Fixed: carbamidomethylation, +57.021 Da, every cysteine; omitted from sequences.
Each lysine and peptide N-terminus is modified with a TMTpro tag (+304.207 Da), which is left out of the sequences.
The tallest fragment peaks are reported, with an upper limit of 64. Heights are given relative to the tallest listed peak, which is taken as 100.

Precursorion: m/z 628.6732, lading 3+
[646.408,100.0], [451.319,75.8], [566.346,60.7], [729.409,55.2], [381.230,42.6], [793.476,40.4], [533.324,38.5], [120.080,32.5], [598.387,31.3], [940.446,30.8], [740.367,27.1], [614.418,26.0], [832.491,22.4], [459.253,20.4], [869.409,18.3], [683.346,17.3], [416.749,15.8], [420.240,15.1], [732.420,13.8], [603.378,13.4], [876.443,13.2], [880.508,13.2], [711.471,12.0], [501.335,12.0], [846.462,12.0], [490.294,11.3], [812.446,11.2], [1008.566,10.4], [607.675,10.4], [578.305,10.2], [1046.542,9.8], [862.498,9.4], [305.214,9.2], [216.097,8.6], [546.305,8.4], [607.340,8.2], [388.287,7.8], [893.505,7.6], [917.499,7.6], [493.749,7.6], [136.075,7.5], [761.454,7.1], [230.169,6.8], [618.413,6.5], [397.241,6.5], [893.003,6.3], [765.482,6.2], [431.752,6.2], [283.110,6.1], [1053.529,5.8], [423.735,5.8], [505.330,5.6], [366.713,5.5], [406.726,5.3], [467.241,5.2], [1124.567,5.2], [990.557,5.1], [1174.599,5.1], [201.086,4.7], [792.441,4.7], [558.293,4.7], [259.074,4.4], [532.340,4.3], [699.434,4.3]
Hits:
* DLLFSQM(+15.99)YDK [high]
Chemical formula: C73[13C]14H136N14[15N]4O25S | Calculated mass: 1882.9996 Da | Matched intensity: 54% | Organism: Homo sapiens | Residues the ladder does not order: none
Peak identities:
mz,ion
120.080,immonium F
136.075,immonium Y
216.097,internal SQ
305.214,cleaved tag
420.240,b1
451.319,y1
493.749,y5-H2O^2
505.330,a2
533.324,b2
566.346,y2
607.340,p-CH4SO^3
607.675,p-CH4SO^3+i
618.413,a3
646.408,b3
729.409,y3
765.482,a4
793.476,b4
812.446,y4-CH4SO
862.498,b5-H2O
876.443,y4
880.508,b5
990.557,b6-H2O
1008.566,b6
1174.599,y7-CH4SO

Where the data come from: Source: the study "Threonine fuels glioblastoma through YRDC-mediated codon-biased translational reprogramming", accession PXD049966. Species sampled: Homo sapiens. Experimental condition: strain: GSC456; material: glioblastoma stem cells; health: glioblastoma; fraction: 04. The digesting enzyme was trypsin. Acquired on Orbitrap Fusion Lumos with HCD.